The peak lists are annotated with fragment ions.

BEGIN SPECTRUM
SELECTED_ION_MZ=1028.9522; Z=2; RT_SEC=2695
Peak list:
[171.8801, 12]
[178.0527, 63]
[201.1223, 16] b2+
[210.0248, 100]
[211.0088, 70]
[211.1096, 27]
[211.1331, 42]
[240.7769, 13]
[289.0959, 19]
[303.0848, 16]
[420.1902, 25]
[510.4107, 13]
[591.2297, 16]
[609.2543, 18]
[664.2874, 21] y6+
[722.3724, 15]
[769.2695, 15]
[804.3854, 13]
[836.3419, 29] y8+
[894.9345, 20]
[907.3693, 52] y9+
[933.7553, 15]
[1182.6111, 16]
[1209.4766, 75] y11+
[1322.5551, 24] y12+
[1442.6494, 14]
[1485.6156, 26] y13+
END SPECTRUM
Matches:
1. LSDAGQYLC[Propionamide]QAGDDSNSNK (prob. 0.40)

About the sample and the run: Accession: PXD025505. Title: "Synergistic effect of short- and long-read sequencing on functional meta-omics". The sample: organism: human gut metagenome; material: feces; clinical group: healthy; extract: protein fraction from sequential DNA/RNA/protein extraction, in-gel tryptic digest. Proteins were digested with trypsin. Mass spectrometer: Q Exactive HF.